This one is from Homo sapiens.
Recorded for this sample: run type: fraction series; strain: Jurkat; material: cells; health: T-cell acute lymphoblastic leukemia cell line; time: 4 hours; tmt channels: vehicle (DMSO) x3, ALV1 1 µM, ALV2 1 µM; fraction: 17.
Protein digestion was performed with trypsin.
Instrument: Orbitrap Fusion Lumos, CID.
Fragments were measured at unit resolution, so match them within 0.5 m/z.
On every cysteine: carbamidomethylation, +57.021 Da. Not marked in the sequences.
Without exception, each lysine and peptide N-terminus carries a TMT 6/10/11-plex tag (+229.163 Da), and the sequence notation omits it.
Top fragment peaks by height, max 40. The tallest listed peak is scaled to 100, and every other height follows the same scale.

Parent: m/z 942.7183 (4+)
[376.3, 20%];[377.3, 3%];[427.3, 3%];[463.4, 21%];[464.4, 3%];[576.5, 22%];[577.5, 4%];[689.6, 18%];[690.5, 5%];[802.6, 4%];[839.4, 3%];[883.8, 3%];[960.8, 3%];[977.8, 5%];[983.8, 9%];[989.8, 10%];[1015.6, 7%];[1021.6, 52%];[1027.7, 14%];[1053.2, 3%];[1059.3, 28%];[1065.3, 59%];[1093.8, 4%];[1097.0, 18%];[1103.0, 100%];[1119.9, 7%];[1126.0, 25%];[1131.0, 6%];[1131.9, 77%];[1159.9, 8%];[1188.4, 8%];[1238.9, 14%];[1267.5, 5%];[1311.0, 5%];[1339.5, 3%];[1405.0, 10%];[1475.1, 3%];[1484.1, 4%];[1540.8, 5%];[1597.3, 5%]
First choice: ESESCD[-18.0106]CLQGFQLTHSLGGGTGSGMGTLLISK
Chance of being right: 25%
Also possible: ESESCDCLQGFQLT[-18.0106]HSLGGGTGSGMGTLLISK 15%; ESES[-18.0106]CDCLQGFQLTHSLGGGTGSGMGTLLISK 15%; ESESCDCLQGFQLTHS[-18.0106]LGGGTGSGMGTLLISK 10%; other 35%
Fragment ions (top candidate): 376.3 y(1), 377.3 y(1) iso1, 463.4 y(2), 464.4 y(2) iso1, 576.5 y(3), 577.5 y(3) iso1, 689.6 y(4), 690.5 y(4) iso1, 802.6 y(5), 839.4 y(16) 2+, 960.8 y(7), 1065.3 y(29) 3+, 1093.8 b(17)-H2O 2+, 1103.0 b(17) 2+, 1131.0 b(18) 2+, 1159.9 b(19) 2+, 1188.4 b(20) 2+, 1238.9 b(21) 2+, 1267.5 b(22) 2+, 1311.0 b(23) 2+, 1339.5 b(24) 2+, 1405.0 b(25) 2+, 1484.1 b(27) 2+